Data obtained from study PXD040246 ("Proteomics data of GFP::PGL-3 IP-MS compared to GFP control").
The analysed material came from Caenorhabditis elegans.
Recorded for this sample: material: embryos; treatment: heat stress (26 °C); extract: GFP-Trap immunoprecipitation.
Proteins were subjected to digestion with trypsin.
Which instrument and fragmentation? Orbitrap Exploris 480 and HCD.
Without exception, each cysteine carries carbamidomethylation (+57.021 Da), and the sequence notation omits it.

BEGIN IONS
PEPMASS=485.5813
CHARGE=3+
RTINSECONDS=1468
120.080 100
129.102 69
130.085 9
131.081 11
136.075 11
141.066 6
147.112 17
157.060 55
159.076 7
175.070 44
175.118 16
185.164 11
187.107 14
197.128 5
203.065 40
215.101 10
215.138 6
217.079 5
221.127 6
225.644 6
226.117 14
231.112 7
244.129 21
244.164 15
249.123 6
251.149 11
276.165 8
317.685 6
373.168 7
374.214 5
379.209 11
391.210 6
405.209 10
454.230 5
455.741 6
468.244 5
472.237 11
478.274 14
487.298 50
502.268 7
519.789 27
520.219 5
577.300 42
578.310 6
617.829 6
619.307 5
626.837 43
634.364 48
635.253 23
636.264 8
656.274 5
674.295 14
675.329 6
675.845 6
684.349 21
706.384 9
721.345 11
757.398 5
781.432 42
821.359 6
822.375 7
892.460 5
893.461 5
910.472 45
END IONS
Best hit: SDVDKEFFSRPK (0.99)
Formula: C65H99N17O21
Theoretical neutral mass: 1453.7201 Da
Precursor error: +1.3 ppm
Explained intensity: 69%
Bond coverage: 10 of 11
Neutral mass: 1453.722 Da
Stretches of unproven order: S9-R10
Assigned peaks:
  120.080 Imm-F
  129.102 y1-H2O
  130.085 y1-NH3
  147.112 y1
  175.070 a2
  187.107 internal-DV-CO
  203.065 b2
  215.101 internal-DV
  244.129 internal-DK
  244.164 y2
  317.685 y5²⁺
  373.168 internal-DKE
  391.210 internal-FSR
  405.209 internal-KEF
  455.741 y7²⁺
  472.237 internal-VDKE
  487.298 y4
  519.789 y8²⁺
  577.300 y9²⁺
  617.829 y10-H2O²⁺
  626.837 y10²⁺
  634.364 y5
  674.295 b6
  684.349 y11²⁺
  781.432 y6
  821.359 b7
  892.460 y7-H2O
  893.461 y7-H2O isotope
  910.472 y7